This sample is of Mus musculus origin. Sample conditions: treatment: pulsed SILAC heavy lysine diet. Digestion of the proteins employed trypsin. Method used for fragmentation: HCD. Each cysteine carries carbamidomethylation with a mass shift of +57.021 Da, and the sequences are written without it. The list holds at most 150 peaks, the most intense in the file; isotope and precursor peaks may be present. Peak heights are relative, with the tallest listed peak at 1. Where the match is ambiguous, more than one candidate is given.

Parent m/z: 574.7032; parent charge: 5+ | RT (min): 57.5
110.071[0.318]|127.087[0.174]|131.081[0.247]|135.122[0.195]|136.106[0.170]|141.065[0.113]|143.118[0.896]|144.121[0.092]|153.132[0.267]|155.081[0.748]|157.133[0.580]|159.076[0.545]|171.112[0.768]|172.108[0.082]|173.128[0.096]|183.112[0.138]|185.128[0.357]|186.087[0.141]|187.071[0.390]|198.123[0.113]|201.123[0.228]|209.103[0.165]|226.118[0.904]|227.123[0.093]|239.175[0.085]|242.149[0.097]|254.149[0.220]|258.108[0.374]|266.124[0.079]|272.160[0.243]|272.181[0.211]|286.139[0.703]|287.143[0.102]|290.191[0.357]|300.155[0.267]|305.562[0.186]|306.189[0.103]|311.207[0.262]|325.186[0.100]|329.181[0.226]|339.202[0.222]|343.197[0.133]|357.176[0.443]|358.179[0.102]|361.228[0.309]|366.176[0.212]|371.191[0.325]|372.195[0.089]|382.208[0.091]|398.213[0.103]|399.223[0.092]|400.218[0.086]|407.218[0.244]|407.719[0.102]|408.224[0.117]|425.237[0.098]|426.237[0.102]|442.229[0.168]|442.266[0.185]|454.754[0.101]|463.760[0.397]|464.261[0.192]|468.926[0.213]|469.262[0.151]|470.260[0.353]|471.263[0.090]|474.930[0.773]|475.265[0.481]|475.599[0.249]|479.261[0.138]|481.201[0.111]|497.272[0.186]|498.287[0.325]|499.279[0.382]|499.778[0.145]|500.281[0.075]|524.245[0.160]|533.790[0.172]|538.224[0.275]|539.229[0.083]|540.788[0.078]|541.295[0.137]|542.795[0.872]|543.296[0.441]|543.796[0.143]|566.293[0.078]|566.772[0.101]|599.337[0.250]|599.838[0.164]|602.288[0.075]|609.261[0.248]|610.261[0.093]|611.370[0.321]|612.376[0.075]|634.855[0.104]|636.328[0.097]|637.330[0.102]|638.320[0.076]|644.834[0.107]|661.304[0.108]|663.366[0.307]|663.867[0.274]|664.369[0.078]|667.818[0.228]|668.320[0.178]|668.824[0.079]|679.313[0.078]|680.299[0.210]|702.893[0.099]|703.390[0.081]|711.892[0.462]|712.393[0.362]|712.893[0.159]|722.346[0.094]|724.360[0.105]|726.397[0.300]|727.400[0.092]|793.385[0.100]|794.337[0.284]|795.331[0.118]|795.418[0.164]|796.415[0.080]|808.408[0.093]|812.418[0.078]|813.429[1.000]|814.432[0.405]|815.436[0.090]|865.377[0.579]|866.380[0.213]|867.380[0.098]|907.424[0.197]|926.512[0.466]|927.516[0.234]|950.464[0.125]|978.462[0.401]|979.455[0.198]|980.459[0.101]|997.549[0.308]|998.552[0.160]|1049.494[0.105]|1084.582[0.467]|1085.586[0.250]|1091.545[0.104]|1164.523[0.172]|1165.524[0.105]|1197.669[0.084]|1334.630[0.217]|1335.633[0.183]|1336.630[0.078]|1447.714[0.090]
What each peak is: 153.132 = y1 +K[Label:13C(6)], 290.191 = y2 +H, 361.228 = y3 +A, 498.287 = y4 +H, 611.370 = y5 +L, 306.189 = y5 2+, 726.397 = y6 +D, 813.429 = y7 +S, 407.218 = y7 2+, 926.512 = y8 +L, 463.760 = y8 2+, 997.549 = y9 +A, 499.279 = y9 2+, 1084.582 = y10 +S, 542.795 = y10 2+, 1197.669 = y11 +L, 599.337 = y11 2+, 634.855 = y12 2+ +A, 663.366 = y13 2+ +G, 711.892 = y14 2+ +P, 474.930 = y14 3+, 171.112 = b2 +VA, 286.139 = b3 +D, 357.176 = b4 +A, 470.260 = b5 +L, 541.295 = b6 +A, 1334.630 = b14, 667.818 = b14 2+, 1447.714 = b15 +L, 724.360 = b15 2+, 135.122 = y1-H2O, 136.106 = y1-NH3, 272.181 = y2-H2O, 795.418 = y7-H2O, 398.213 = y7-H2O 2+, 454.754 = y8-H2O 2+, 533.790 = y10-H2O 2+, 702.893 = y14-H2O 2+, 637.330 = b7-H2O, 143.118 = a2, 329.181 = a4, 442.266 = a5, 127.087 = int. PG-CO, 131.081 = int. SA-CO, 141.065 = int. SA-H2O, 155.081 = int. PG, 157.133 = int. AL-CO, 159.076 = int. SA, 173.128 = int. LS-CO, 183.112 = int. LS-H2O, 185.128 = int. AL, 186.087 = int. AN, 187.071 = int. AD, 201.123 = int. LS, 209.103 = int. HA, 226.118 = int. PGA, 242.149 = int. GAL, 254.149 = int. ALS-H2O, 258.108 = int. ADA, 266.124 = int. AGH, 272.160 = int. ALS, 300.155 = int. DAL, 339.202 = int. LPGA, 343.197 = int. ALSA, 366.176 = int. HLD, 371.191 = int. ADAL, 426.237 = int. PGALS, 481.201 = int. HLDD, 497.272 = int. PGALSA, 110.071 = immonium H, 144.121 = a2 isotope, 227.123 = int. PGA isotope, 287.143 = b3 isotope, 358.179 = b4 isotope, 372.195 = int. ADAL isotope, 407.719 = y7 2+ isotope, 464.261 = y8 2+ isotope, 471.263 = b5 isotope, 475.265 = y14 3+ isotope, 475.599 = y14 3+ 2nd isotope, 499.778 = y9 2+ isotope, 500.281 = y9 2+ 2nd isotope, 543.296 = y10 2+ isotope, 543.796 = y10 2+ 2nd isotope, 599.838 = y11 2+ isotope, 612.376 = y5 isotope, 663.867 = y13 2+ isotope, 664.369 = y13 2+ 2nd isotope, 668.320 = b14 2+ isotope, 668.824 = b14 2+ 2nd isotope, 703.390 = y14-H2O 2+ isotope, 712.393 = y14 2+ isotope, 712.893 = y14 2+ 2nd isotope, 727.400 = y6 isotope, 796.415 = y7-H2O isotope, 814.432 = y7 isotope, 815.436 = y7 2nd isotope, 927.516 = y8 isotope, 998.552 = y9 isotope, 1085.586 = y10 isotope, 1335.633 = b14 isotope, 1336.630 = b14 2nd isotope
Sequence: VADALANAAGHLDDLPGALSALSDLHAHK[Label:13C(6)] [99%]
Calculated mass: 2868.4825 Da
Precursor neutral mass: 2868.480 Da
Residues the ladder does not order: V1-A2, N7-D14